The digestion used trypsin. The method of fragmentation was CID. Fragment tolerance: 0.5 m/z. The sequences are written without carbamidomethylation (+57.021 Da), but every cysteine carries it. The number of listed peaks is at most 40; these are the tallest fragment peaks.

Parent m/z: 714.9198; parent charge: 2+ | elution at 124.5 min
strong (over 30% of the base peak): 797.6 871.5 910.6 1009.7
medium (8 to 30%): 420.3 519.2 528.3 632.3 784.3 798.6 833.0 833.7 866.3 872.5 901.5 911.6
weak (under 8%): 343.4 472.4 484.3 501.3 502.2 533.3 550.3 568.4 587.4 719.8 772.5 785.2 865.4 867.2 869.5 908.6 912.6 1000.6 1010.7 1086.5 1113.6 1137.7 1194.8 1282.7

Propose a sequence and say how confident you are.
M[+15.9949]SGQVLPLDLLVK (confidence 90%)

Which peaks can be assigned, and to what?
y4 = 472.4, y5 = 587.4, y7 = 797.6, y8 = 910.6, y9 = 1009.7, y10 = 1137.7, y11 = 1194.8, b4 = 420.3, b5 = 519.2, b6 = 632.3, b12 = 1282.7, b5-H2O = 501.3, y7 M+1 = 798.6, y8 M+1 = 911.6, y9 M+1 = 1010.7

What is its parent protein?
Long-chain fatty acid--CoA ligase (B9G79_03635, A0A1Z3N5G5, Bdellovibrio bacteriovorus), residues 310 to 322.